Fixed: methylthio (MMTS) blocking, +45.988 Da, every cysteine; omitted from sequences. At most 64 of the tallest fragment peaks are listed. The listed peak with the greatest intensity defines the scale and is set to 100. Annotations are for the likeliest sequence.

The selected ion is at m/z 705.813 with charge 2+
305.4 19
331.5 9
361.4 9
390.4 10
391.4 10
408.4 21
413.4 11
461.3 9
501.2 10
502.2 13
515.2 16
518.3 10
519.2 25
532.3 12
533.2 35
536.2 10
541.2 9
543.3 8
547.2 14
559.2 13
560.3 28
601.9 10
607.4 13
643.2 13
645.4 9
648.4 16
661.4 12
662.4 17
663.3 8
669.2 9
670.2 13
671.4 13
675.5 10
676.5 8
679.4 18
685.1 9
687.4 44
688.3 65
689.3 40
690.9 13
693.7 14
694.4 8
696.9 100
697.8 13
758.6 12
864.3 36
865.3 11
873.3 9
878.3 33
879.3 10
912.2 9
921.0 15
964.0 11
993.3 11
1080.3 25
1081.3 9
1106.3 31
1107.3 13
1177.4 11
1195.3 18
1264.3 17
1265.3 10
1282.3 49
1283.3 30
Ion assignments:
- 696.9: precursor-H2O++
- 1282.3: y12+
- 864.3: y8+
- 533.2: y5+
- 878.3: b8+
- 1106.3: b10+
- 1283.3: y12+ 13C
- 1080.3: y10+
- 519.2: a5+
- 1195.3: y11+
- 1264.3: b12+
- 515.2: y5-H2O+
- 648.4: y6+
- 547.2: b5+
- 1107.3: b10+ 13C
- 1177.4: b11+
- 865.3: y8+ 13C
- 993.3: y9+
- 879.3: b8+ 13C
- 1265.3: b12+ 13C
- 1081.3: y10+ 13C
Hits:
* KSDSESEDLDASK: 0.99
Mods: none
Calculated monoisotopic mass: 1409.6158 Da
Bonds covered: 10 of 12
Measured neutral mass: 1409.611 Da

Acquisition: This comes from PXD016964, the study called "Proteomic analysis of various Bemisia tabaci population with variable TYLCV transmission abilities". The origin of the sample is Bemisia tabaci. Recorded for this sample: material: whole adult insects; medium: cotton seedlings. The digest was prepared with trypsin. Instrument used: LTQ Orbitrap Velos. Low-resolution MS/MS; allow 0.5 m/z on fragment masses.